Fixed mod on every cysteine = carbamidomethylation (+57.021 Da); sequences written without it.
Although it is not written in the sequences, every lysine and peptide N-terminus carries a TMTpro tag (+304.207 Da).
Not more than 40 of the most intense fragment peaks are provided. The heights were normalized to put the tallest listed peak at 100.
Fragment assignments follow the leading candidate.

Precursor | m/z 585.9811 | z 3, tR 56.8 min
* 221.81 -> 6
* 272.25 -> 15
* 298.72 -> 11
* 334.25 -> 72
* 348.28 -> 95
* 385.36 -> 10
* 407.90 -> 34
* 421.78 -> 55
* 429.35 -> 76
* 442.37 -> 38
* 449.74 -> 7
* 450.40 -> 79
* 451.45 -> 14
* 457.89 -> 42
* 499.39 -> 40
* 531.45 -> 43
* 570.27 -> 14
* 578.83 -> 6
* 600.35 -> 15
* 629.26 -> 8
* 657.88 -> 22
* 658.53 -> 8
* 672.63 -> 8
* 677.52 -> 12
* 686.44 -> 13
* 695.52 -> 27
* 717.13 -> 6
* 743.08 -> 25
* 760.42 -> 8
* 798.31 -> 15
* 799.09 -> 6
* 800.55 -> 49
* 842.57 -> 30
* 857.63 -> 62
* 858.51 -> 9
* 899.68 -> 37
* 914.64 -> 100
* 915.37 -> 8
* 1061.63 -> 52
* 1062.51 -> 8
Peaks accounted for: 914.64 y(8); 348.28 b(4)(2+); 450.40 b(6)(2+); 429.35 y(7)(2+); 857.63 y(7); 421.78 b(5)(2+); 1061.63 y(9); 531.45 y(9)(2+); 457.89 y(8)(2+); 499.39 b(2); 442.37 b(1); 899.68 b(6); 842.57 b(5); 695.52 b(4); 743.08 b(11)(2+); 657.88 y(12)(2+); 600.35 y(5); 272.25 y(2); 686.44 b(10)(2+); 677.52 b(4)-H2O or b(10)-H2O(2+); 298.72 b(3)(2+); 385.36 y(3); 858.51 y(7) iso1; 1062.51 y(9) iso1; 629.26 y(11)(2+); 760.42 y(6); 578.83 b(8)(2+); 221.81 b(1)(2+)
Sequences that fit:
1. HGPVFGPCSQLPR, near certain
Mods: only the fixed ones; Chemical formula: C72[13C]7H123N21[15N]2O20S; Matched intensity: 80%; Bond coverage: 10 of 12; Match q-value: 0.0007; From protein: Retinaldehyde-binding protein 1 (Rlbp1, Q9Z275); Position in protein: 30-42; Cleavage: one end was not made by the enzyme

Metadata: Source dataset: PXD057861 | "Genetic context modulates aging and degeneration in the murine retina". Sample from Mus musculus. Digestion enzyme: trypsin. Instrument = Orbitrap Eclipse; fragmentation = CID. MS2 resolution: low (0.5 m/z tolerance).